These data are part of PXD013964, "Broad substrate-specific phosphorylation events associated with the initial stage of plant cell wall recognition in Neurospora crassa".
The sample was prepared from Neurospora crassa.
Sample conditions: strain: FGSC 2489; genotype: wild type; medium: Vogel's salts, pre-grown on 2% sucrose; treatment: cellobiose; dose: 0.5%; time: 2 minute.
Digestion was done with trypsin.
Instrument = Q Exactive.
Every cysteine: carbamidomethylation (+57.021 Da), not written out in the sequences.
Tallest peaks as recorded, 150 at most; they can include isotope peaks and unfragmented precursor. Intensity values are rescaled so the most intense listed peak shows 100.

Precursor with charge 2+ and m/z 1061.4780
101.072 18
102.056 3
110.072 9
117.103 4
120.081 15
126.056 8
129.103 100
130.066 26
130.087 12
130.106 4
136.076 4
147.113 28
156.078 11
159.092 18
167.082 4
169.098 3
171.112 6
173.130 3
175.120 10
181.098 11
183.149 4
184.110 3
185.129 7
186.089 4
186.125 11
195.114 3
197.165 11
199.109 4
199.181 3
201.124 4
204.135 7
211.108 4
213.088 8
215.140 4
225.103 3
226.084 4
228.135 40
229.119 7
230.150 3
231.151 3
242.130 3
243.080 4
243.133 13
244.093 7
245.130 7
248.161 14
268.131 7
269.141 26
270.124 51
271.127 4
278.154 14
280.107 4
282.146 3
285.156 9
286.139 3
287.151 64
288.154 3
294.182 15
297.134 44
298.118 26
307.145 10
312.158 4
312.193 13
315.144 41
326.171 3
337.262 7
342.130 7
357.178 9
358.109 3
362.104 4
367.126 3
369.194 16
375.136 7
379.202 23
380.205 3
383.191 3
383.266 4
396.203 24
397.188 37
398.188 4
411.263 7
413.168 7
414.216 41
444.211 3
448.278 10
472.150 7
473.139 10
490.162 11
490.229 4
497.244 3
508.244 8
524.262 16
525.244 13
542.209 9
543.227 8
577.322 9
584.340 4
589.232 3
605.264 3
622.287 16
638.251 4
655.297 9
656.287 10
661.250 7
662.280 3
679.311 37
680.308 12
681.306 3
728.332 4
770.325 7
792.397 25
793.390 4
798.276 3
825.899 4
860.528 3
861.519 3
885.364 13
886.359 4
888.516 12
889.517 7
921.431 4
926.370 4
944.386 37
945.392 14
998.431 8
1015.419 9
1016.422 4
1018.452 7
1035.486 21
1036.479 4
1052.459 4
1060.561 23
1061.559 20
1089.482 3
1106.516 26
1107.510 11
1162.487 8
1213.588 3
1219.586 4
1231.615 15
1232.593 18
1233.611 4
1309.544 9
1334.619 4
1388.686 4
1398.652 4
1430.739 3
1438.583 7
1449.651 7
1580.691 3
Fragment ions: 129.103 y1-H2O, 287.151 a2, 297.134 b2-H2O, 414.216 b3, 315.144 b2, 228.135 internal-VQ, 679.311 y6, 397.188 b3-NH3, 147.113 y1, 298.118 b2-NH3, 1106.516 y10, 792.397 y7, 396.203 b3-H2O, 379.202 y3, 1035.486 y9, 159.092 imm(W), 101.072 a1, 524.262 b4-H2O, 622.287 y5, 278.154 y2, 243.133 internal-EL, 525.244 b4-NH3, 885.364 b7-H2O, 130.087 y1-NH3, 680.308 y6 iso1, 1107.510 y10 iso1, 490.162 internal-QMDD, 656.287 b5-NH3, 655.297 b5-H2O, 357.178 internal-NEL, 285.156 internal-LGN, 998.431 b8-H2O, 508.244 y4, 1018.452 y9-NH3, 1449.651 y13, 770.325 b6-H2O, 185.129 internal-IA, 244.093 internal-NE, 229.119 internal-DI, 375.136 internal-QMD, 171.112 internal-LG, 201.124 internal-DI-CO, 215.140 internal-EL-CO, 1219.586 y11, 921.431 y8, 362.104 internal-MDD, 1334.619 y12, 490.229 y4-H2O, 226.084 internal-NE-H2O, 130.106 y1-H2O iso1, 1052.459 precursor-H2O^2+, 398.188 b3-NH3 iso1, 186.089 internal-AN, 380.205 y3 iso1, 662.280 y6-NH3, 102.056 imm(E), 1580.691 y14, 288.154 a2 iso1, 681.306 y6 iso2, 1089.482 y10-NH3, 605.264 y5-NH3
Proposed peptide: QWVQMDDIANELGNETMK 99%
PTMs: none | Formula: C89H140N24O32S2 | Error: -4.4 ppm | Matched intensity: 56% | Backbone bonds with an ion: 16 of 17 | Protein match: Sulfite reductase [NADPH] subunit beta (cys-4, Q7S8U6) | Position in protein: 1045-1062 | Protein's organism: Neurospora crassa | Neutral mass: 2120.941 Da